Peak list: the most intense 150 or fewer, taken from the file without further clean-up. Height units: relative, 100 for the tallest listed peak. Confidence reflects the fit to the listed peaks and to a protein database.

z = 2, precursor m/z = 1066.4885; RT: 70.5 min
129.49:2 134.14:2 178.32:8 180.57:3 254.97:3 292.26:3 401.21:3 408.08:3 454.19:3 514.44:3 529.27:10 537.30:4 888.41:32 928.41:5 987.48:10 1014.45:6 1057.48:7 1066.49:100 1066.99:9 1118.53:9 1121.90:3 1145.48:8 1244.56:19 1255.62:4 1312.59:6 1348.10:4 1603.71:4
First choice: YLELDDAGHMVPFDQPER
How sure: 90%
Calculated monoisotopic mass: 2130.9681 Da
Precursor mass error: -2.6 ppm
Share of listed intensity explained: 83%
Backbone bonds with an ion: 7 of 17
Order taken from the database: Y1-L2, E3-A7, G8-H9, P12-D14, P16-R18
Labelled peaks: y3 = 401.21 | y4 = 529.27 | y7 = 888.41 | y16^2 = 928.41 | y8 = 987.48 | b9 = 1014.45 | prec-H2O^2 = 1057.48 | prec^2 = 1066.49 | prec^2 13C = 1066.99 | y9 = 1118.53 | b10 = 1145.48 | b11 = 1244.56 | y11 = 1312.59 | b14 = 1603.71

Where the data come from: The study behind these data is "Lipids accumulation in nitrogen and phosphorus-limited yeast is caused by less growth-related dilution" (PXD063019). Organisms in this study: Yarrowia lipolytica and Rhodotorula toruloides. Experimental condition: strain: IFO0880; material: cells; method: label-free data-dependent acquisition, Orbitrap Fusion Lumos. The proteins had been digested by trypsin. Precursor fragmentation: HCD.